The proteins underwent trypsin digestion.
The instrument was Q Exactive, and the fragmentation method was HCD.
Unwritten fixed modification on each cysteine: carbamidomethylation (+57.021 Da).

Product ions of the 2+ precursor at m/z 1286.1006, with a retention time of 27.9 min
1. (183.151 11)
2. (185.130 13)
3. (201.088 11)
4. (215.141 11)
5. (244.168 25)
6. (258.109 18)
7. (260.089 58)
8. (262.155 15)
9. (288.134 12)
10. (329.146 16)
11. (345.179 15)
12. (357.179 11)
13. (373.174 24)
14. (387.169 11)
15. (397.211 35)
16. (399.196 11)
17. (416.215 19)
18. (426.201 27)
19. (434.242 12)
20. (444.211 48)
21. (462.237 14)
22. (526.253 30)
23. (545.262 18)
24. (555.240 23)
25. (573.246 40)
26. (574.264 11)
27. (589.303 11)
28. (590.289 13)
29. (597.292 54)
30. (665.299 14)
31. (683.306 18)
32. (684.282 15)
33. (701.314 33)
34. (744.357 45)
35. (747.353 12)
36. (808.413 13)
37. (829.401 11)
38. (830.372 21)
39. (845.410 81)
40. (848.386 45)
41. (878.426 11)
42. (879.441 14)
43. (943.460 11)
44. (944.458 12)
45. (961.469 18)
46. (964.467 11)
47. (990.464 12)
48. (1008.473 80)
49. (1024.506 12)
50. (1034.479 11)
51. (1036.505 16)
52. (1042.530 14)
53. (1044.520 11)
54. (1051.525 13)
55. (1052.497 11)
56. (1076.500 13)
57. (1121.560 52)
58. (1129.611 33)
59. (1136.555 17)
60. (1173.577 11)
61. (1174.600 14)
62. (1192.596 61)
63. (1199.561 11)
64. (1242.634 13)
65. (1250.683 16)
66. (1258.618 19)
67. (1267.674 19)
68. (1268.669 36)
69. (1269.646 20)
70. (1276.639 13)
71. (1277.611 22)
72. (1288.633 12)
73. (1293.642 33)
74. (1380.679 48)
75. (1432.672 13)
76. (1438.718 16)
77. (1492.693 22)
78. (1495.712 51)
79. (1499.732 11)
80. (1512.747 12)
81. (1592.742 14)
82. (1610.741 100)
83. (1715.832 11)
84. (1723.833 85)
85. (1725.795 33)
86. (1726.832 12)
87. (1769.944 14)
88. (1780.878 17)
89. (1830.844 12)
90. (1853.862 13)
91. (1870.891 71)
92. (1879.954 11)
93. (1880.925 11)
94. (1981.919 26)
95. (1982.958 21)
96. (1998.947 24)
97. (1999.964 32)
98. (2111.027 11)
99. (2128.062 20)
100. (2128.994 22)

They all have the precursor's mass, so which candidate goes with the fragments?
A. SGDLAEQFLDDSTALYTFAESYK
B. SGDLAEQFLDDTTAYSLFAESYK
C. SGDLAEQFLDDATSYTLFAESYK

A (SGDLAEQFLDDSTALYTFAESYK). Matching the b and y ions to the spectrum gives 22 for A, 19 for B and 19 for C.

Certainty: 0.99
Annotation: 185.130 -> int. LA; 201.088 -> int. AE; 258.109 -> int. EQ; 260.089 -> b(3); 329.146 -> int. AEQ; 345.179 -> a(4); 357.179 -> int. GDLA; 373.174 -> b(4); 397.211 -> y(3); 416.215 -> a(5); 426.201 -> b(5)-H2O; 444.211 -> b(5); 526.253 -> y(4); 555.240 -> b(6)-H2O; 597.292 -> y(5); 683.306 -> b(7)-H2O; 684.282 -> b(7)-NH3; 701.314 -> b(7); 744.357 -> y(6); 830.372 -> b(8)-H2O; 845.410 -> y(7); 848.386 -> b(8); 943.460 -> b(9)-H2O; 944.458 -> b(9)-H2O 13C; 961.469 -> b(9); 990.464 -> y(8)-H2O; 1008.473 -> y(8); 1076.500 -> b(10); 1121.560 -> y(9); 1192.596 -> y(10); 1293.642 -> y(11); 1380.679 -> y(12); 1495.712 -> y(13); 1610.741 -> y(14); 1723.833 -> y(15); 1853.862 -> y(16)-NH3; 1870.891 -> y(16); 1981.919 -> y(17)-NH3; 1998.947 -> y(17); 1999.964 -> y(17) 13C